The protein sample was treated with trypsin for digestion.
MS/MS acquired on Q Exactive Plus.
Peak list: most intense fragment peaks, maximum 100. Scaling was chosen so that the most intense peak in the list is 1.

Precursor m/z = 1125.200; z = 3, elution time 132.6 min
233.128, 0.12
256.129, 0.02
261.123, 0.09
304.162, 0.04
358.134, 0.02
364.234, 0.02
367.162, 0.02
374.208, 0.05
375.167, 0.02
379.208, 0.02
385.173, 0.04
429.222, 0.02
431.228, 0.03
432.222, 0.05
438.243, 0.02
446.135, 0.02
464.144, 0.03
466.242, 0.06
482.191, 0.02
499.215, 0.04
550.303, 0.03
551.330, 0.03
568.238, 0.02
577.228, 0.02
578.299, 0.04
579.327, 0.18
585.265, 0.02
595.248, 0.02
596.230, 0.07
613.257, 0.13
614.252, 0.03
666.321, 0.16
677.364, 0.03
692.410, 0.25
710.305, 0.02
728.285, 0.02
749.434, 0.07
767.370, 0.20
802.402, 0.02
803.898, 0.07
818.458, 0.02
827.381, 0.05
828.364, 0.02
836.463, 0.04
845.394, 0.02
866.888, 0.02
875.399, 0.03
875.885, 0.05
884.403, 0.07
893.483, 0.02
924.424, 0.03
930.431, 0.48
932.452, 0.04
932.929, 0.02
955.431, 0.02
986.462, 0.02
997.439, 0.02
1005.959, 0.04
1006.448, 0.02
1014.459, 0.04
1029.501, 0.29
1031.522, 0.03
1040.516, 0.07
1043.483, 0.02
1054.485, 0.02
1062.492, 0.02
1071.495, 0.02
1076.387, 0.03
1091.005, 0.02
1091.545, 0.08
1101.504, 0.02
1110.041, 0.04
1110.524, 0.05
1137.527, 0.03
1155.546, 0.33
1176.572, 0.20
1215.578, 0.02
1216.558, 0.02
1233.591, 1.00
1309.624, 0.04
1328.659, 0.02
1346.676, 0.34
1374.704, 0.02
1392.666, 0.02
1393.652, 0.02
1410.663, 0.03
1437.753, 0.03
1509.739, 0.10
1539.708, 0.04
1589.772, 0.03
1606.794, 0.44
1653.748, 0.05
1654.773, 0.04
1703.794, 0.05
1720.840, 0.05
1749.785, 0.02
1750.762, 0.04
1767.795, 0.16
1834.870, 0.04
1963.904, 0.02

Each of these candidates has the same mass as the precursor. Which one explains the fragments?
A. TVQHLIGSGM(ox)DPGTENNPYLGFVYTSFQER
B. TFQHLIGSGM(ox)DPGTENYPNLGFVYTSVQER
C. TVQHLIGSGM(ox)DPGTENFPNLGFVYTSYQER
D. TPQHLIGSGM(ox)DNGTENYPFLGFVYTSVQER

TVQHLIGSGM(ox)DPGTENNPYLGFVYTSFQER, candidate A. Looking at matched b and y ions, we get 32 for A, 3 for B, 20 for C and 3 for D.

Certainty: confident, 99%
Annotation: 233.13 -> int PY-CO, 256.13 -> int PGT, 261.12 -> int PY, 304.16 -> y2, 358.13 -> int ENN, 364.23 -> int HLI, 374.21 -> int PYL, 375.17 -> int NPY, 379.21 -> int QHL, 385.17 -> int PGTE, 431.23 -> int PYLG, 432.22 -> y3, 438.24 -> b9-H2O++, 466.24 -> b4, 499.22 -> int PGTEN, 551.33 -> a5, 578.30 -> int PYLGF, 579.33 -> b5, 613.26 -> int PGTENN, 666.32 -> y5, 677.36 -> int PYLGFV, 692.41 -> b6, 749.43 -> b7, 767.37 -> y6, 803.90 -> y13++, 818.46 -> b8-H2O, 827.38 -> b16++, 836.46 -> b8, 875.40 -> b17-H2O++, 875.89 -> b17-NH3++, 884.40 -> b17++, 893.48 -> b9, 924.42 -> b18-NH3++, 930.43 -> y7, 932.93 -> b18++, 1005.96 -> b19-NH3++, 1014.46 -> b19++, 1029.50 -> y8, 1040.52 -> b10, 1062.49 -> b20-NH3++, 1091.01 -> b21-NH3++, 1091.55 -> b11-CH4SO, 1101.50 -> y19-NH3++, 1137.53 -> b11-H2O, 1155.55 -> b11, 1176.57 -> y9, 1215.58 -> y10-H2O, 1216.56 -> y10-NH3, 1233.59 -> y10, 1309.62 -> b13, 1328.66 -> y11-H2O, 1346.68 -> y11, 1392.67 -> b14-H2O, 1393.65 -> b14-NH3, 1410.66 -> b14, 1509.74 -> y12, 1539.71 -> b15, 1589.77 -> y13-NH3, 1606.79 -> y13, 1653.75 -> b16, 1703.79 -> y14-NH3, 1720.84 -> y14, 1749.79 -> b17-H2O, 1750.76 -> b17-NH3, 1767.80 -> b17, 1834.87 -> y15, 1963.90 -> y16